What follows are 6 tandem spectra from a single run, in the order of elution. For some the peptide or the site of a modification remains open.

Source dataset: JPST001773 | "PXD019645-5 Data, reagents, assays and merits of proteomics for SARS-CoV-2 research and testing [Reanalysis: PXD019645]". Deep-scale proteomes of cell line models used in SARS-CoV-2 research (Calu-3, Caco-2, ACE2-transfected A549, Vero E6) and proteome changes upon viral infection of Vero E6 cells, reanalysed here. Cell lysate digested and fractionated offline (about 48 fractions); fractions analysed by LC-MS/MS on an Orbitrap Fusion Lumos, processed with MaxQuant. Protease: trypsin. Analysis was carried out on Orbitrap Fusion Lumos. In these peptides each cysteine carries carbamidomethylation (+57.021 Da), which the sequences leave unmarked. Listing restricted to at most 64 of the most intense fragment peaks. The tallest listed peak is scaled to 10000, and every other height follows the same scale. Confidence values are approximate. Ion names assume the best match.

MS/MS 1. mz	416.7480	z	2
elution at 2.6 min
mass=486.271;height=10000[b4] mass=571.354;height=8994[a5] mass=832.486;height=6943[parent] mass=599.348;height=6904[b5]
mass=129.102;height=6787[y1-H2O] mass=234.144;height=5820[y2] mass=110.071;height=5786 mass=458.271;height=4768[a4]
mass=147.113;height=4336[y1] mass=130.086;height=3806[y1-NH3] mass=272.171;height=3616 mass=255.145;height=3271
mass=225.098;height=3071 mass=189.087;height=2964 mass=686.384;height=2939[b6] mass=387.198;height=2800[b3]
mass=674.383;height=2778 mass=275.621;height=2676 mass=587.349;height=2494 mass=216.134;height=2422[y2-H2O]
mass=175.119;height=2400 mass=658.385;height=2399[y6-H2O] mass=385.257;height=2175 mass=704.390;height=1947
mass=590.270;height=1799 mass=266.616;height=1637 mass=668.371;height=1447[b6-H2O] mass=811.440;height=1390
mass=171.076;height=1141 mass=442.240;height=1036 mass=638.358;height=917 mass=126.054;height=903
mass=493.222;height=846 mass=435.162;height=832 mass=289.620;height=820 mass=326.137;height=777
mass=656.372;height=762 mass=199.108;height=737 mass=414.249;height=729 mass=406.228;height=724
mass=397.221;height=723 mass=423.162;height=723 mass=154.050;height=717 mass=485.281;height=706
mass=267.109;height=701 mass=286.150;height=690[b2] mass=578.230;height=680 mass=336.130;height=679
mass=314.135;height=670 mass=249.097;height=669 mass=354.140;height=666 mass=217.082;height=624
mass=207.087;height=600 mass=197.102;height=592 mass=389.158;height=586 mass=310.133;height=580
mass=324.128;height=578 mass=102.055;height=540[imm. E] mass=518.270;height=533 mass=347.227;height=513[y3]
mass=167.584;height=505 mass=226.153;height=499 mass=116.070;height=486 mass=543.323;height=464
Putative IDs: {"RETVISK": 0.98}
Modifications: none
Share of listed intensity explained: 54%
Bonds covered: 5 of 6

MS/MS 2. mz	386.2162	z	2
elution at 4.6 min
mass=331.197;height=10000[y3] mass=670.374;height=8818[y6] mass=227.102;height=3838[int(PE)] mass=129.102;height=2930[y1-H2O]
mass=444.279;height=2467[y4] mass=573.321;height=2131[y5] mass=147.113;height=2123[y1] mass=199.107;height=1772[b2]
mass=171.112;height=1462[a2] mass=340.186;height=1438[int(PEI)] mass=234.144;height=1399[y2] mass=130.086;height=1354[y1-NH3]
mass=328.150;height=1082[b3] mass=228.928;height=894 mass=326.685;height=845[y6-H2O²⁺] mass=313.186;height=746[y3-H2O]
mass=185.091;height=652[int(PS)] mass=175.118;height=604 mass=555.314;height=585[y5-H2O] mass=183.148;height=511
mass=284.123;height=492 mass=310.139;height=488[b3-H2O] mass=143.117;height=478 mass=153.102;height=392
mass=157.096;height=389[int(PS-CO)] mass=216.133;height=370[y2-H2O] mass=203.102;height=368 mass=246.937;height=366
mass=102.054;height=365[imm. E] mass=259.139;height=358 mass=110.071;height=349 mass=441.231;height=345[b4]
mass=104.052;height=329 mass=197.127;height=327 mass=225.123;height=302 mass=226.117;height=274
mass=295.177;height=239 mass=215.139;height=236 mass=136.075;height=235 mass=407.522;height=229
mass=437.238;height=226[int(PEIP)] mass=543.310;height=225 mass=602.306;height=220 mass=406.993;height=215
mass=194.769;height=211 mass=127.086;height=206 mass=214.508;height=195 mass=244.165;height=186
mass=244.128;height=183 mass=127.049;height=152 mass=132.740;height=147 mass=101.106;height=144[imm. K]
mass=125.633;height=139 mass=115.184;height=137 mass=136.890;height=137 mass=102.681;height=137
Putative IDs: {"TPEIPSK": 0.50, "TPELPSK": 0.50}

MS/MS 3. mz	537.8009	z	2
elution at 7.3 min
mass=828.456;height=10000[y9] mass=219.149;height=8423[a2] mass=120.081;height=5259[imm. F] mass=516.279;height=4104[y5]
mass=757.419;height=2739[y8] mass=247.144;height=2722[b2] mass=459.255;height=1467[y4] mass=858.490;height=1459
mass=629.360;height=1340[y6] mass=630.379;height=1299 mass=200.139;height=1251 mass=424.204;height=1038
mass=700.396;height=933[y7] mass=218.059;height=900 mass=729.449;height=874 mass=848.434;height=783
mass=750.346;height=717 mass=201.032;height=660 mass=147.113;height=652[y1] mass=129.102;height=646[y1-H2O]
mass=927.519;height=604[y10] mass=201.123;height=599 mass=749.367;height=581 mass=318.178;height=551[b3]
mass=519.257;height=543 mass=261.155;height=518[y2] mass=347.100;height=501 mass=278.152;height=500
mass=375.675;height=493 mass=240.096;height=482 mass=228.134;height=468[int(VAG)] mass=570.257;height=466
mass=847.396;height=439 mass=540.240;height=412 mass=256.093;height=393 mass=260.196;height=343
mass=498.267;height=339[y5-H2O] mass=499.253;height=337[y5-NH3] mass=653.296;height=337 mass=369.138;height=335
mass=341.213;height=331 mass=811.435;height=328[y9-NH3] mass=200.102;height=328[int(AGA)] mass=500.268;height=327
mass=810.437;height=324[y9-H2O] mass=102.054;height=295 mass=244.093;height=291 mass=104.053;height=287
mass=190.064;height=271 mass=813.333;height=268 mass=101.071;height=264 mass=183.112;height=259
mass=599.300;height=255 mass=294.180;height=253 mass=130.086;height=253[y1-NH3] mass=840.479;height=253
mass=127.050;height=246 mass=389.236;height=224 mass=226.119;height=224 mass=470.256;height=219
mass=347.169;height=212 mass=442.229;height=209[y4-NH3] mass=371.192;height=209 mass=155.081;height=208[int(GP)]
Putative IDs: {"FVAGALGPTNK": 0.99}
Modifications: none
Share of listed intensity explained: 68%
Bonds covered: 9 of 10

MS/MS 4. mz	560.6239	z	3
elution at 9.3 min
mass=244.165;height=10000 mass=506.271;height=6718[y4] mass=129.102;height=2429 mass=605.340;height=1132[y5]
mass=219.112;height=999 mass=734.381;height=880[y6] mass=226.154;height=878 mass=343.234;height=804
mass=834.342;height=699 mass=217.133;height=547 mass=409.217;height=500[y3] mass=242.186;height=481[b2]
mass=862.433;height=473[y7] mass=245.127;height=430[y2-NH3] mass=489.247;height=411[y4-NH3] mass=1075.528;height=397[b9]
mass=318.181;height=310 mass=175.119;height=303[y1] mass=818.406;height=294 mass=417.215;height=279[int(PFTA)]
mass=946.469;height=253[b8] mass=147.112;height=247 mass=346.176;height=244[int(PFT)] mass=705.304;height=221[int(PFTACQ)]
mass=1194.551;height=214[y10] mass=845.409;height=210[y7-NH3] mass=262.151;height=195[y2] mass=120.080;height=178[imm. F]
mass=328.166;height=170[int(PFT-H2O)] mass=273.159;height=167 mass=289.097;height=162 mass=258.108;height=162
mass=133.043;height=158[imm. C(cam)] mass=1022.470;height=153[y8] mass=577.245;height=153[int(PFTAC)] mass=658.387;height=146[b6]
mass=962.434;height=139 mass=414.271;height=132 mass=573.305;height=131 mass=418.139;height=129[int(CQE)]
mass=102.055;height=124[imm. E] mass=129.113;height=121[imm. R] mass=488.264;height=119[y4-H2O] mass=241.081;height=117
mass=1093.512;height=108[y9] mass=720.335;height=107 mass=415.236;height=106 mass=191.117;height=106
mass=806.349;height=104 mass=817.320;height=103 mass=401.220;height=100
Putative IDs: {"IKPFTACQEVPFSR": 0.99}
Modifications: only the fixed ones
Share of listed intensity explained: 44%
Bonds covered: 11 of 13

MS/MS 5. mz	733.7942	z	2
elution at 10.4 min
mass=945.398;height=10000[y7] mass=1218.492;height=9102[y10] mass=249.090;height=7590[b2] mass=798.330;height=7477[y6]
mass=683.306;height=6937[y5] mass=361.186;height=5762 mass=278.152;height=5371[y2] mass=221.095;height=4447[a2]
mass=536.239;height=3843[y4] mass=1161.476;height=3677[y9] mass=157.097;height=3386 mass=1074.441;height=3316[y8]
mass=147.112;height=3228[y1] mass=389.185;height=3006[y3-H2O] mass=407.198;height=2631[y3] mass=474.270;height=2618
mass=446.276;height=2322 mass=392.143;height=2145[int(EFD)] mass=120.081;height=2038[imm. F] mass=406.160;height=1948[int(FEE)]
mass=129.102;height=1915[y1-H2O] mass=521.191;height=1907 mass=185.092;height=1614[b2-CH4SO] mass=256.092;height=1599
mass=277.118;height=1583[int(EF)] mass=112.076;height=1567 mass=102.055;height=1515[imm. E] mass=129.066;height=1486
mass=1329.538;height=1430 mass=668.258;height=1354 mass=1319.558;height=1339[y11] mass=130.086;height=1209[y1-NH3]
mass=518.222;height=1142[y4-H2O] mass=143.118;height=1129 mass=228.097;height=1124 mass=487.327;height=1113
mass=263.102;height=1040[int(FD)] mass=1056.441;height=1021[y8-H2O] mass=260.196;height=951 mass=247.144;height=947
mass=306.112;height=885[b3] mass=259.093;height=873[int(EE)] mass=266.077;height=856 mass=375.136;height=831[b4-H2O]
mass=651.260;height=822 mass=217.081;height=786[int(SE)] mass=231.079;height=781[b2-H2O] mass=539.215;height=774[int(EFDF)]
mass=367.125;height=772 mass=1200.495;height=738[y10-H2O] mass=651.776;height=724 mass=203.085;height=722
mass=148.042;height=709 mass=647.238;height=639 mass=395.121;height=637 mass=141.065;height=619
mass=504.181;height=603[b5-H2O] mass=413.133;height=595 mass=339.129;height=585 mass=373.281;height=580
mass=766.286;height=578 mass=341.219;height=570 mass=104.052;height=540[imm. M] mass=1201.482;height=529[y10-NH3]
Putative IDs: {"M(ox)TGSEFDFEEMK": 0.99}
Modifications: oxidation on M1
Share of listed intensity explained: 72%
Bonds covered: 11 of 11

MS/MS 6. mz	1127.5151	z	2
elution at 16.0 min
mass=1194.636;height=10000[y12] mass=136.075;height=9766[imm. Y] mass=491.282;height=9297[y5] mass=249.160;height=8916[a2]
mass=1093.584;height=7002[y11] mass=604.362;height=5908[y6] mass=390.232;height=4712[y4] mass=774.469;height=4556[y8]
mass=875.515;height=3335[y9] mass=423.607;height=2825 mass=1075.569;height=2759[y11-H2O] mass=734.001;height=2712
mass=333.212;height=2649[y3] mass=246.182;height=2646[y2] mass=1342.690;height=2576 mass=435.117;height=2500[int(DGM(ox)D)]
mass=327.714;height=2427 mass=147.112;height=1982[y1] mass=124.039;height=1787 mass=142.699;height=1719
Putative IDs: {"YLDGM(ox)DSDFTSMTGLLTGSVK": 0.99}
Modifications: oxidation on M5
Share of listed intensity explained: 84%
Bonds covered: 10 of 20